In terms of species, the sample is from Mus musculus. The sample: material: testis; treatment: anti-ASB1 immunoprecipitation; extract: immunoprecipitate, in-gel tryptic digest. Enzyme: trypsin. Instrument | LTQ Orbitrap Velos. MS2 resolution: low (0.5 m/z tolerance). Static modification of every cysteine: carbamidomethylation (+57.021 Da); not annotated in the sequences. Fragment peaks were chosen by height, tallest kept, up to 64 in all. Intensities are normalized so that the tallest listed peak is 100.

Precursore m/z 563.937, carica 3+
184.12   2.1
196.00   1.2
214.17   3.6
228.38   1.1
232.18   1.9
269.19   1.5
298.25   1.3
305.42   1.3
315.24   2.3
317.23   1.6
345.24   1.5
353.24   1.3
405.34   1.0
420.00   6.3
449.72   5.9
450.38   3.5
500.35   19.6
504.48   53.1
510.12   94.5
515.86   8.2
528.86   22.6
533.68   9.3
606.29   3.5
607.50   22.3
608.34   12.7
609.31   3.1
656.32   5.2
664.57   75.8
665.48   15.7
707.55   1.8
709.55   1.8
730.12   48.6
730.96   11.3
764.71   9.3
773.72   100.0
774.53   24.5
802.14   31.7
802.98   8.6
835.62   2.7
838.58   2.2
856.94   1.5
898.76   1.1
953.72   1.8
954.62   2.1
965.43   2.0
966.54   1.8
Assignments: y13++ = 773.72, y13-H2O+++ = 510.12, y11++ = 664.57, y12++ = 730.12, y14++ = 802.14, y10++ = 607.50, y9++ = 533.68, y13-H2O++ or y13-NH3++ = 764.71, y7++ = 420.00, b3-H2O = 214.17, y7 = 838.58
Proposed peptides: {"SGSMNFIDMVEGFKK": "99%"}
Chemical formula: C74H116N18O23S2
Bonds covered: 7 of 14
Residues the ladder does not order: I7-D8, M9-K15